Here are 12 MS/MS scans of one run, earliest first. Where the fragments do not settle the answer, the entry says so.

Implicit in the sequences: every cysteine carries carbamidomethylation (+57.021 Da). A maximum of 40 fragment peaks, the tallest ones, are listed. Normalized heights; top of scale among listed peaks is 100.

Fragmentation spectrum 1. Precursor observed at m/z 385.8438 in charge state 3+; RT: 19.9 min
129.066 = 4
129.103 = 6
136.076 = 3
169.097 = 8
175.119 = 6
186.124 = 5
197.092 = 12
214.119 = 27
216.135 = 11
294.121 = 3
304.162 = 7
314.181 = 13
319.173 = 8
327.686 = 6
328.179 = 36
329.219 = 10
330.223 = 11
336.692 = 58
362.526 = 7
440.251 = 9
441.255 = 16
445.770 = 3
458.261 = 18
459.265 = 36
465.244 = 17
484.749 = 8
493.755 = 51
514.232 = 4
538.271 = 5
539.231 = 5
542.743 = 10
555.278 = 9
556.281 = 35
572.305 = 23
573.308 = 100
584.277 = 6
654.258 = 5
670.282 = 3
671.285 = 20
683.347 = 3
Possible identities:
- AGSRLS(+79.97)AEER - probable
Peak assignments:
- y1, 175.119
- y2, 304.162
- y8 2+, 514.232
- y9 2+, 542.743
- b2, 129.066
- y8-H3PO4 2+, 465.244
- y9-H3PO4 2+, 493.755

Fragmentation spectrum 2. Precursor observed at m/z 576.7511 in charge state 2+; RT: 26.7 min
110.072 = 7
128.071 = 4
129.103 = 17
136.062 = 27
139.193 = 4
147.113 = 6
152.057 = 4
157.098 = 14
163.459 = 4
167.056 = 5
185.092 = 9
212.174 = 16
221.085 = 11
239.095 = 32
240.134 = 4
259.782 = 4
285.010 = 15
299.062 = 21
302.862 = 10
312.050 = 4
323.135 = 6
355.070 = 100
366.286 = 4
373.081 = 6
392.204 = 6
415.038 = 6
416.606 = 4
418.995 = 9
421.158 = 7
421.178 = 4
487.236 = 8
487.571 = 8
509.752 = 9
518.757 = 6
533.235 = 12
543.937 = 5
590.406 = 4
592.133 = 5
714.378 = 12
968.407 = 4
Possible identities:
- SPSS(+79.97)PELNNK - probable
Peak assignments:
- y1, 147.113
- y6, 714.378
- y8, 968.407
- y9 2+, 533.235
- b2, 185.092
- y1-H2O, 129.103
- y7-H3PO4 2+, 392.204
- a2, 157.098

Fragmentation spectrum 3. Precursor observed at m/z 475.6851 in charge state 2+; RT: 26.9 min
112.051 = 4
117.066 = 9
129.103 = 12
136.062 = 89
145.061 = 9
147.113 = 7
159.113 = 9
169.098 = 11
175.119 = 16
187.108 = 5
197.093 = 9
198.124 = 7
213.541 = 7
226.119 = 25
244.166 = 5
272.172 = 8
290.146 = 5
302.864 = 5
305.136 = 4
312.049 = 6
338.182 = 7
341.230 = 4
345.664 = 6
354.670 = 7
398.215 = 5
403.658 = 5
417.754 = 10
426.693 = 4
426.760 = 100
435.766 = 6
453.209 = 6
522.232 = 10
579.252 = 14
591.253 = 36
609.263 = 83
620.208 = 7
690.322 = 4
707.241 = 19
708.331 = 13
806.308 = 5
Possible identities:
- GSVSS(+79.97)YDR - confident
Peak assignments:
- y1, 175.119
- y2, 290.146
- y3, 453.209
- y4, 620.208
- y5, 707.241
- y6, 806.308
- y6 2+, 403.658
- b2, 145.061
- y4-H3PO4, 522.232
- y5-H3PO4, 609.263
- y5-H3PO4 2+, 305.136
- y6-H3PO4, 708.331
- y6-H3PO4 2+, 354.670
- b3-H2O, 226.119
- a2, 117.066
- parent-H3PO4 2+, 426.693

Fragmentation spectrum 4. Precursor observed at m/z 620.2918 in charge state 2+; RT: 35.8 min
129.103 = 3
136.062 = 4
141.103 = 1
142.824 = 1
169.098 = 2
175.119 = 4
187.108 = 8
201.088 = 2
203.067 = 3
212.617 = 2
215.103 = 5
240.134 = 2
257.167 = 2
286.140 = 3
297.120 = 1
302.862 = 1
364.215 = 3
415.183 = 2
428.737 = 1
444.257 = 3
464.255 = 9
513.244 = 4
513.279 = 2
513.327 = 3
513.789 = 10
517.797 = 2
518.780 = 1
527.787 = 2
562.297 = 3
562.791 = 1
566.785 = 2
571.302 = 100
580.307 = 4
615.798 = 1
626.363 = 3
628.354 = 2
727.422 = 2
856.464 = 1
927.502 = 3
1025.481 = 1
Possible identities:
- DVAEVDT(+79.97)VRR - confident
Peak assignments:
- y1, 175.119
- y8, 1025.481
- y8 2+, 513.244
- b2, 215.103
- b3, 286.140
- b4, 415.183
- y4-H3PO4, 513.327
- y5-H3PO4, 628.354
- y6-H3PO4, 727.422
- y6-H3PO4 2+, 364.215
- y7-H3PO4, 856.464
- y7-H3PO4 2+, 428.737
- y8-H3PO4, 927.502
- y8-H3PO4 2+, 464.255
- y9-H3PO4 2+, 513.789
- a2, 187.108
- parent-H3PO4 2+, 571.302
- internal AE, 201.088

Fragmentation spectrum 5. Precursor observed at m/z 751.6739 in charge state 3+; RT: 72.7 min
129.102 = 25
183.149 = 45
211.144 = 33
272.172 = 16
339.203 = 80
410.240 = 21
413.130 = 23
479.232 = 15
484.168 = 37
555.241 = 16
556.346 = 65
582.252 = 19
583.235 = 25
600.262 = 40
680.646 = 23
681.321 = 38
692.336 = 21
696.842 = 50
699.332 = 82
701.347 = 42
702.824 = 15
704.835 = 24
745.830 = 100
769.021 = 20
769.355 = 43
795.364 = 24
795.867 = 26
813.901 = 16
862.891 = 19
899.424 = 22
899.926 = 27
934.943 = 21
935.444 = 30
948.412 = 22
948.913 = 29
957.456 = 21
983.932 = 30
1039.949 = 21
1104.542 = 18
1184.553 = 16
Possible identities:
- GSSDGFIVPPNKDGT(+79.97)PPEGSSK - possible
Peak assignments:
- y7, 701.347
- y14 2+, 745.830
- y15 2+, 795.364
- b10, 957.456
- y1-H2O, 129.102
- y11-NH3 2+, 583.235
- y14-H3PO4 2+, 696.842
- internal PPEGSS, 555.241
- y15 2+ iso1, 795.867

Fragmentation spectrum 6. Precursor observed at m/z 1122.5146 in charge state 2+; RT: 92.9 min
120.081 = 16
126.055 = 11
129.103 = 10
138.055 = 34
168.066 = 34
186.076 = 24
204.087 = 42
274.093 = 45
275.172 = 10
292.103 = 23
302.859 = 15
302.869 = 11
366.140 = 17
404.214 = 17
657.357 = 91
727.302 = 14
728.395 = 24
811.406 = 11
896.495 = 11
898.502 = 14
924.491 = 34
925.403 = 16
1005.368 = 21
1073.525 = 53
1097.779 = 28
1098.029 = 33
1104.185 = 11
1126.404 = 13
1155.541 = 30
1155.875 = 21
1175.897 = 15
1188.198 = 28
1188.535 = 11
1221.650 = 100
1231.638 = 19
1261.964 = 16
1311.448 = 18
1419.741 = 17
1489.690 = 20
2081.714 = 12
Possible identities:
- SQGGGDGVS(+79.97)PTPPEGLAPGVEAGK - possible
- S(+79.97)QGGGDGVSPTPPEGLAPGVEAGK - unlikely
The doubt is over which residue is modified.
Peak assignments (first sequence):
- y3, 275.172
- y4, 404.214
- y7, 657.357
- y8, 728.395
- y10, 898.502
- y13, 1221.650
- y15, 1419.741
- y1-H2O, 129.103
- b9-H3PO4, 727.302
- b11-H3PO4, 925.403
- b11-H2O, 1005.368
- b17-H3PO4, 1489.690
- parent-H3PO4 2+, 1073.525

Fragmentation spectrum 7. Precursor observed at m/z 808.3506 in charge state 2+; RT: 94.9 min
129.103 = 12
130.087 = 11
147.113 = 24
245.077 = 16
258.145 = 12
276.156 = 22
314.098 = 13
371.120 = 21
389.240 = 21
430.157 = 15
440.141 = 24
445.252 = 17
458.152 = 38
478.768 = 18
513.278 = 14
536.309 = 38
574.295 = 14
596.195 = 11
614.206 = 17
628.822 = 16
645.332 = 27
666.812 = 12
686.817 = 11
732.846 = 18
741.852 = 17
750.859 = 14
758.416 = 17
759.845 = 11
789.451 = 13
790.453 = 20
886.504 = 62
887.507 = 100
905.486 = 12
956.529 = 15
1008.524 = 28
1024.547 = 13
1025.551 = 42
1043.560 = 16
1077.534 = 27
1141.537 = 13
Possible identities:
- EDSGSSS(+79.97)PPGVFLEK - possible
- EDSGS(+79.97)SSPPGVFLEK - unlikely
- EDSGSS(+79.97)SPPGVFLEK - unlikely
- EDS(+79.97)GSSSPPGVFLEK - unlikely
The doubt is over which residue is modified.
Peak assignments (first sequence):
- y1, 147.113
- y2, 276.156
- y3, 389.240
- y4, 536.309
- y7, 789.451
- y8, 886.504
- b2, 245.077
- y1-H2O, 129.103
- y1-NH3, 130.087
- y2-H2O, 258.145
- b3-H2O, 314.098
- b4-H2O, 371.120
- b5-H2O, 458.152

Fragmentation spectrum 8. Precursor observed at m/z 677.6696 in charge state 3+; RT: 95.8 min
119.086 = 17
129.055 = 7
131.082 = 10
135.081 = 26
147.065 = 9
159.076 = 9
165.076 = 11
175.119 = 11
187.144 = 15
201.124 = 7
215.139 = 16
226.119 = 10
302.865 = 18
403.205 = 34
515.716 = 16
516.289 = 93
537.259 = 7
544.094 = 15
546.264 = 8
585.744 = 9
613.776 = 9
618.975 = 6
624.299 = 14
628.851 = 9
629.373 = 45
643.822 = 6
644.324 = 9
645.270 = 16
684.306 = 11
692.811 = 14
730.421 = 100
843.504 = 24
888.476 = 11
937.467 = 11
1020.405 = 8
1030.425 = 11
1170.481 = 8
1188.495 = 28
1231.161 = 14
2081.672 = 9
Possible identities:
- GTPQT(+79.97)PKDDPAITLLNNR - probable
Peak assignments:
- y1, 175.119
- y3, 403.205
- y4, 516.289
- y5, 629.373
- y6, 730.421
- y7, 843.504
- b2, 159.076
- b9, 1020.405
- b11, 1188.495
- b11-H2O, 1170.481
- b11-H2O 2+, 585.744
- b13-H2O 2+, 692.811
- a2, 131.082
- internal IT-CO, 187.144
- internal IT, 215.139
- internal PQ, 226.119
- internal PKDDPA, 624.299

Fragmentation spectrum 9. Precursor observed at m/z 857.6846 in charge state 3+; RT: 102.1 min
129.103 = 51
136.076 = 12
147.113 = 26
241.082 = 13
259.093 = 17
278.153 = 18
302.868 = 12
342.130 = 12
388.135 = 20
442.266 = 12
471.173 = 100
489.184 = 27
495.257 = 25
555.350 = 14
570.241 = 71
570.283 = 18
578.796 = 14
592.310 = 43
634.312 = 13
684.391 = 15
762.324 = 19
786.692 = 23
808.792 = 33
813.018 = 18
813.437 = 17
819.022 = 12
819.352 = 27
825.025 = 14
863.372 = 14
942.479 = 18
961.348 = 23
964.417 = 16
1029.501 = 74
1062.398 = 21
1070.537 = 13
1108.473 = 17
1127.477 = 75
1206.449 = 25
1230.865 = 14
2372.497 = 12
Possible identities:
- KIAELEEEQS(+79.97)QGSTTNS(+79.97)DWMK - confident
Peak assignments:
- y1, 147.113
- y2, 278.153
- y7, 961.348
- y8, 1062.398
- y10, 1206.449
- b4, 442.266
- b5, 555.350
- b6, 684.391
- b7, 813.437
- b8, 942.479
- b9, 1070.537
- y1-H2O, 129.103
- y6-H3PO4, 762.324
- y7-H3PO4, 863.372
- y8-H3PO4, 964.417
- y10-H3PO4, 1108.473
- b10-H3PO4 2+, 570.283
- b11-H3PO4 2+, 634.312
- parent-H3PO4 3+, 825.025
- internal EEE, 388.135

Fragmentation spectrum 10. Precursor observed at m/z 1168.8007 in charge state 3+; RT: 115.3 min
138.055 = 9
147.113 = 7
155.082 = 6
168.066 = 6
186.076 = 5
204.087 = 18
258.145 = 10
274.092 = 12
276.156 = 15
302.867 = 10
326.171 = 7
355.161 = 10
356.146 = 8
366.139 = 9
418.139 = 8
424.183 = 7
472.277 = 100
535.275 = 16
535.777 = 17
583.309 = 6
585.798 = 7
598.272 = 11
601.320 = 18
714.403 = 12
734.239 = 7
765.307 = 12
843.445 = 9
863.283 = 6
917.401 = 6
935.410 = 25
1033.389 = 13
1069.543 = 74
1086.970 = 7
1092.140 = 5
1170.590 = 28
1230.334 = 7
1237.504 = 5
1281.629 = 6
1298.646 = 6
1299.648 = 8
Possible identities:
- GPAES(+79.97)PDEGITTT(+79.97)EGEGECEQTPEELEPVEK - possible
- GPAES(+79.97)PDEGITT(+79.97)TEGEGECEQTPEELEPVEK - possible
- GPAES(+79.97)PDEGIT(+79.97)TTEGEGECEQTPEELEPVEK - unlikely
The doubt is over which residue is modified.
Peak assignments (first sequence):
- y1, 147.113
- y2, 276.156
- y4, 472.277
- y5, 601.320
- y6, 714.403
- y7, 843.445
- y9, 1069.543
- y9 2+, 535.275
- y10, 1170.590
- y10 2+, 585.798
- y11, 1298.646
- b2, 155.082
- b4, 355.161
- b7, 734.239
- b8, 863.283
- b10, 1033.389
- y2-H2O, 258.145
- y5-H2O, 583.309
- y11-NH3, 1281.629
- b5-H3PO4, 424.183
- b8-H3PO4, 765.307
- b10-H3PO4, 935.410
- internal EPV, 326.171
- internal PEE, 356.146
- internal CEQ, 418.139
- internal PEELE, 598.272
- y9 2+ iso1, 535.777
- y11 iso1, 1299.648

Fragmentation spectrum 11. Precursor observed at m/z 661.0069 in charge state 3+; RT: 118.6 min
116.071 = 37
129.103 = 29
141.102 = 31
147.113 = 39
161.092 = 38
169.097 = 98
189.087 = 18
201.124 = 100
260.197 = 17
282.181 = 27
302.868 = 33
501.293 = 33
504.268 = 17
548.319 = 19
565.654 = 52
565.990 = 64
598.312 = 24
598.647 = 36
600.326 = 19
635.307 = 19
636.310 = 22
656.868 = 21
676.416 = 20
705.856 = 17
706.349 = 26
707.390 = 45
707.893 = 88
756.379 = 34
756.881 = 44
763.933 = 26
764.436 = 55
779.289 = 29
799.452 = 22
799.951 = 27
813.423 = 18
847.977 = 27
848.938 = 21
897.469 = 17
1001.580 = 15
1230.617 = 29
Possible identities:
- STPAITLES(+79.97)PDIKYPLR - confident
Peak assignments:
- y4, 548.319
- y5, 676.416
- y8, 1001.580
- y8 2+, 501.293
- y11 2+, 705.856
- y12 2+, 756.379
- y15 3+, 598.312
- b2, 189.087
- y10-H3PO4 2+, 600.326
- y11-H3PO4 2+, 656.868
- y12-H3PO4 2+, 707.390
- y13-H3PO4 2+, 763.933
- y14-H3PO4 2+, 799.452
- y15-H3PO4 2+, 847.977
- a2, 161.092
- internal PAI, 282.181
- y15 3+ iso1, 598.647
- y12 2+ iso1, 756.881
- y14-H3PO4 2+ iso1, 799.951

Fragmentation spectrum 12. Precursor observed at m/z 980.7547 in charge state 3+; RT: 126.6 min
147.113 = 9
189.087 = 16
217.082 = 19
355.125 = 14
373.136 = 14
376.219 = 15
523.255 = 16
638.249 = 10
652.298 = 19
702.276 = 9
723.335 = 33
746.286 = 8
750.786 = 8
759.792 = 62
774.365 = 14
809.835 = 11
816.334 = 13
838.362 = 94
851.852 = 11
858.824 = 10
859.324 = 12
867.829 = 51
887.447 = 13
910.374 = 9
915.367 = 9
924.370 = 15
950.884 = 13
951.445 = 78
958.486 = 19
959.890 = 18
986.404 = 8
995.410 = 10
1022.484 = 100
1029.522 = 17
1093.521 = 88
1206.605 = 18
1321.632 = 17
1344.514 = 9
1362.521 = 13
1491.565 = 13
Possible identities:
- SEPSS(+79.97)PDHGSSTIEQDLAALDAEM(+15.99)TQK - possible
- SEPS(+79.97)SPDHGSSTIEQDLAALDAEM(+15.99)TQK - unlikely
- SEPSSPDHGSS(+79.97)TIEQDLAALDAEM(+15.99)TQK - unlikely
- SEPSSPDHGS(+79.97)STIEQDLAALDAEM(+15.99)TQK - unlikely
The doubt is over which residue is modified.
Peak assignments (first sequence):
- y1, 147.113
- y3, 376.219
- y4, 523.255
- y5, 652.298
- y6, 723.335
- y7, 838.362
- y8, 951.445
- y9, 1022.484
- y10, 1093.521
- y11, 1206.605
- y12, 1321.632
- b2, 217.082
- b13, 1362.521
- b14, 1491.565
- b14 2+, 746.286
- b16 2+, 867.829
- b17 2+, 924.370
- b18 2+, 959.890
- b19 2+, 995.410
- y7-CH4SO, 774.365
- y8-CH4SO, 887.447
- y9-CH4SO, 958.486
- y10-CH4SO, 1029.522
- b13-H2O, 1344.514
- b16-H2O 2+, 858.824
- b16-NH3 2+, 859.324
- b17-H2O 2+, 915.367
- b18-H2O 2+, 950.884
- b19-H2O 2+, 986.404
- a2, 189.087
- internal EQD-H2O, 355.125
- internal EQD, 373.136

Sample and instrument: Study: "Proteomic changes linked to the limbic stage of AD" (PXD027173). Sample source (organism): Homo sapiens. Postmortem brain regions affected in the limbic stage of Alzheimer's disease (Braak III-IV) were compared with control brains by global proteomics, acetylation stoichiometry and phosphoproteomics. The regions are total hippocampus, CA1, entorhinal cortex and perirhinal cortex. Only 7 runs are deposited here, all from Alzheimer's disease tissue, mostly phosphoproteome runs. The sample: material: brain tissue, entorhinal cortex; clinical group: Alzheimer's disease (Braak stage III-IV); extract: Fe(III)-IMAC phosphopeptide enrichment. Proteolysis: trypsin. Mass spectrometer Q Exactive HF, fragmentation HCD.